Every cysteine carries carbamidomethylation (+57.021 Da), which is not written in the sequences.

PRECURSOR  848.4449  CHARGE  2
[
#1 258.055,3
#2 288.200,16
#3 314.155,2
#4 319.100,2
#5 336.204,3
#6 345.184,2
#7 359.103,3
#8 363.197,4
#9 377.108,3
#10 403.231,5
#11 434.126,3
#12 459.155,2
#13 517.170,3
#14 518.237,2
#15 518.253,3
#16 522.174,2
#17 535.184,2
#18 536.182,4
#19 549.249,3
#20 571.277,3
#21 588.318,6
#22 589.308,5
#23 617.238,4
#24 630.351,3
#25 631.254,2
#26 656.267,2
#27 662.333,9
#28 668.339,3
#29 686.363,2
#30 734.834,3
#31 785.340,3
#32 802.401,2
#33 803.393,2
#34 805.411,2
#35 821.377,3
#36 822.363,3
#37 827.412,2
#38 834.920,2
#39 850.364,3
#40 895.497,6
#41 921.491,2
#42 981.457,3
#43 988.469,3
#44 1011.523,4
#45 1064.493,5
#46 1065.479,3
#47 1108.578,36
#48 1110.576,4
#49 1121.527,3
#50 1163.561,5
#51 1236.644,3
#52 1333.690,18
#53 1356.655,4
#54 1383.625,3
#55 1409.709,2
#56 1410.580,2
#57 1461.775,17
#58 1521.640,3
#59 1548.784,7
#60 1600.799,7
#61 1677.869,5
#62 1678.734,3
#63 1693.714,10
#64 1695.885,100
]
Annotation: 288.200: y2 +LR | 403.231: y3 +N(+0.98) | 518.253: y4 +D | 1011.523: y8 | 1108.578: y9 +P | 1236.644: y10 +Q | 1333.690: y11 +P | 1461.775: y12 +K | 363.197: b3 +FSK | 588.318: b5 +PQ | 895.497: b8 +PPI | 571.277: b5-NH3 | 668.339: b6-NH3 | 1695.885: precursor
ID: FSKPQPPIPWDN(+0.98)LR, probability 99%
PTMs: deamidation on N12 | Chemical formula: C80H118N20O21 | Share of listed intensity explained: 57% | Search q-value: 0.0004 | Protein match: Carboxylesterase 5A (Ces5a, Q6AW46) | Protein positions: 72-85 | Organism: Mus musculus | Observed mass: 1694.875 Da

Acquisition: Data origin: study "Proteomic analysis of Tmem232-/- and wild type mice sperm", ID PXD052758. Taxon: Mus musculus. Sperm lysed in 8 M urea with protease inhibitors, sonicated, BCA-quantified, trypsin-digested, TMT-labelled; UPLC coupled to timsTOF Pro; MaxQuant search against UniProt mouse. The proteins underwent trypsin digestion. Note that the instrument was timsTOF Pro. Peaks come from MaxQuant's processed lists, in which most multiply charged fragments are given as 1+.